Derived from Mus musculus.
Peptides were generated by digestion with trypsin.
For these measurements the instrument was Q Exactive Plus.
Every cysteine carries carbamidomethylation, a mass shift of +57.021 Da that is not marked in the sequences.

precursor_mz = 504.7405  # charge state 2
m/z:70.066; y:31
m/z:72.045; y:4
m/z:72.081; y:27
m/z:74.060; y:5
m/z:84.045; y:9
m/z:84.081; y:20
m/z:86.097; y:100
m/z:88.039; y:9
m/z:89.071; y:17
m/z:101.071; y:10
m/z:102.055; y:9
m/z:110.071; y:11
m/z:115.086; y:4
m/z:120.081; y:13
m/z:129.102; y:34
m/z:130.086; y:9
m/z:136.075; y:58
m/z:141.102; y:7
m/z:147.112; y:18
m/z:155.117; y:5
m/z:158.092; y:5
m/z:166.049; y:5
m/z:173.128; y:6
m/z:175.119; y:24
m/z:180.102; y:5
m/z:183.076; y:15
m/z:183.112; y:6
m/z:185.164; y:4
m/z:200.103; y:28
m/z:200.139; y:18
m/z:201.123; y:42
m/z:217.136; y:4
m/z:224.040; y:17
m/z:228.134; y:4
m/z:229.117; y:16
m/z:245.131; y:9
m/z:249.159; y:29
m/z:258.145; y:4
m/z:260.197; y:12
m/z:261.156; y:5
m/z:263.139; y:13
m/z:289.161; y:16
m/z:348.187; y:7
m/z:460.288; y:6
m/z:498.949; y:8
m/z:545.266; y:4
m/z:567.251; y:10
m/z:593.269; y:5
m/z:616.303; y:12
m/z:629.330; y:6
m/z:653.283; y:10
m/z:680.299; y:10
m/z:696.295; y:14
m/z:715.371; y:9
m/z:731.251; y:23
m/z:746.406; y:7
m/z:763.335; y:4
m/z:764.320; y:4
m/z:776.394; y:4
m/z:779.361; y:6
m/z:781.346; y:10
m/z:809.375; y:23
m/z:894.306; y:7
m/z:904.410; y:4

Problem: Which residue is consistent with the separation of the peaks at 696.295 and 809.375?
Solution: The spacing of 113.080 matches leucine or isoleucine (L/I), whose residue mass is 113.084.

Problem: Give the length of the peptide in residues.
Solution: 9 residues long.

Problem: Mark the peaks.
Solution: y1 +R = 175.119, y3 +GG = 289.161, y5 +YD = 567.251, y6 +E = 696.295, y7 +L = 809.375, b2 +AQ = 200.103, y1-NH3 = 158.092, b2-NH3 = 183.076, imm E-H2O = 84.045, imm L/I = 86.097, imm D = 88.039, imm Q = 101.071, imm E = 102.055, imm Y = 136.075

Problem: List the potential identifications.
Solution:
1) AQLEYDGGR - confident, 99%

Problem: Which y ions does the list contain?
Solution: y1, y3, y5, y6 and y7.

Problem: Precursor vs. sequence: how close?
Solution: The error is -0.8 ppm relative to the theoretical m/z of 504.7409.

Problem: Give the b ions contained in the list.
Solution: b2.

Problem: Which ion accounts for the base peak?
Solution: At m/z 86.097: imm L/I, corresponding to the immonium ion of leucine or isoleucine.